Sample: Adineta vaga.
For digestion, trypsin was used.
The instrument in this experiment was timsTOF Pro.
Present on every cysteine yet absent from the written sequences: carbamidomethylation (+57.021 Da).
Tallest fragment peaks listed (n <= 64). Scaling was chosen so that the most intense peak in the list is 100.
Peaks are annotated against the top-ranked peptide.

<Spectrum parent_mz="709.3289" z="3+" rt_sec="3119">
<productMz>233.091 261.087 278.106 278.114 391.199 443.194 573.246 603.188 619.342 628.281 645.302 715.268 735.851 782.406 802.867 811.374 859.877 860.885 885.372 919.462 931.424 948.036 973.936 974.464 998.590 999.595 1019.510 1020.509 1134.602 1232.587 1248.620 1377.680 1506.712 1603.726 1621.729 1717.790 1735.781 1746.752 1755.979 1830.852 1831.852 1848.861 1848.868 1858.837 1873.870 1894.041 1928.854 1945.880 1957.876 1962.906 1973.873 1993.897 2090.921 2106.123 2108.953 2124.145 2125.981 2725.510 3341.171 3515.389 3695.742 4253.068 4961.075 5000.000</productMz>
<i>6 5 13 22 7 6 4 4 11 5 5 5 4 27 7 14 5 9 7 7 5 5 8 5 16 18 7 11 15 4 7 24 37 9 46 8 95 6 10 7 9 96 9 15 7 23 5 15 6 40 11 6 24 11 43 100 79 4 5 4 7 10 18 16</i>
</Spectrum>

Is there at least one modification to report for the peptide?
No, none to report.

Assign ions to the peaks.
y6	619.342
y7 +Y	782.406
y8 +H	919.462
y9 +T	1020.509
y11 +DL	1248.620
y12 +E	1377.680
y13 +E	1506.712
y14 +D	1621.729
y14²⁺	811.374
y15 +N	1735.781
y16 +L	1848.861
y17 +N	1962.906
b2 +YN	278.114
b3 +L	391.199
y14-H2O	1603.726
y14-NH3²⁺	802.867
y15-NH3²⁺	859.877
y16-H2O	1830.852
y16-NH3	1831.852
y17-NH3	1945.880
b2-NH3	261.087
precursor	2125.981

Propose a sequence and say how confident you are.
YNLNDEEDLTHYGQSLSK - 99%

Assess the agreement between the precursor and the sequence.
The m/z should be 709.3273 in theory, so the error is +2.3 ppm.

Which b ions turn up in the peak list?
b2 and b3.

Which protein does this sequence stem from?
Nucleolar protein 14 (EDS130_LOCUS21647, A0A814RDB9, Adineta ricciae), residues 123 to 140 (other genes whose proteins hold it: 8).

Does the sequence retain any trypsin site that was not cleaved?
None.